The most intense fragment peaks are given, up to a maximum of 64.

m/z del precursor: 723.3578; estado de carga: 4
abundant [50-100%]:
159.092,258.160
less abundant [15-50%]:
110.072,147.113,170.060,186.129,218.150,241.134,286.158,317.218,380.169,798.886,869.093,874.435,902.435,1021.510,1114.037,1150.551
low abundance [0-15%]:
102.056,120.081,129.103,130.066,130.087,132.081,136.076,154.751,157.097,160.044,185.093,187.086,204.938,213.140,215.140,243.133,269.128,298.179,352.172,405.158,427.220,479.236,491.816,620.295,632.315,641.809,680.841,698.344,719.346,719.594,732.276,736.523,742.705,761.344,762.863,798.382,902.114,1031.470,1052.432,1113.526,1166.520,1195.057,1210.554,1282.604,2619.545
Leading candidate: WVGGQHPC[Carbamidomethyl]FIIAEIGQN[Deamidated]HQGDLDVAK (confidence 40%); WVGGQHPC[Carbamidomethyl]FIIAEIGQ[Deamidated]NHQGDLDVAK (confidence 25%); WVGGQHPC[Carbamidomethyl]FIIAEIGQNHQ[Deamidated]GDLDVAK (confidence 20%)
Positional isomers that this scan does not fully resolve.
Organism: Homo sapiens
Fragment annotation, assuming the first:
102.056: Imm-E
110.072: Imm-H
120.081: Imm-F
129.103: y1-H2O
130.087: y1-NH3
147.113: y1
157.097: internal-VG
159.092: Imm-W
215.140: internal-EI-CO
218.150: y2
243.133: internal-EI
258.160: a2
286.158: b2
317.218: y3
380.169: internal-GGQH
405.158: internal-PC[Carbamidomethyl]F
641.809: y12++
698.344: y13++
742.705: y20+++
762.863: y14++
798.382: y15++
869.093: y24+++
902.114: y25+++
1052.432: b9-NH3
1113.526: y20++
1282.604: y12

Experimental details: The sample is from Homo sapiens. Sample details: material: prostate tissue (FFPE radical prostatectomy); extract: whole cell protein extract, SAX fractionated; method: Super-SILAC spike-in reference, Q Exactive. The proteins underwent trypsin digestion. MS2 fragmentation method: HCD.